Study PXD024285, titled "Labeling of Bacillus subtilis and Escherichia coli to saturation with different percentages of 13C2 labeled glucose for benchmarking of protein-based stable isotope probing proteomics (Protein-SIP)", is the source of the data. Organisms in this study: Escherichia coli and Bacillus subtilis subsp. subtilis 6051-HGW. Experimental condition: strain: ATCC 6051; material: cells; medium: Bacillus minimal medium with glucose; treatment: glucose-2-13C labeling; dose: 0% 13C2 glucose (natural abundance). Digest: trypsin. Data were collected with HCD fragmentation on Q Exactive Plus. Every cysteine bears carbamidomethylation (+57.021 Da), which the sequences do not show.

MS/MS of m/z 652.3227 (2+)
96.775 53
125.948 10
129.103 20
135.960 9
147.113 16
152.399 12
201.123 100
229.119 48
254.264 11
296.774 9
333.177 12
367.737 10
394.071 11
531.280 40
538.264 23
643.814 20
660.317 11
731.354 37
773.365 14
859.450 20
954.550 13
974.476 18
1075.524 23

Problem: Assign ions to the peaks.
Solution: 147.113 is y1 +K; 333.177 is y3 +GE; 531.280 is y5 +PT; 660.317 is y6 +E; 731.354 is y7 +A; 859.450 is y8 +K; 974.476 is y9 +D; 1075.524 is y10 +T; 538.264 is y10(2+); 229.119 is b2 +DI; 773.365 is b7; 129.103 is y1-H2O; 201.123 is a2; 643.814 is p-NH3(2+)

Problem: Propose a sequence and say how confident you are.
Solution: DITDKAEPTGEK (firm, 99%)

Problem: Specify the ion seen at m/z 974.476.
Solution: The peak at m/z 974.476 is the ion y9, which here means the last 9 residues (DKAEPTGEK), charge 1+.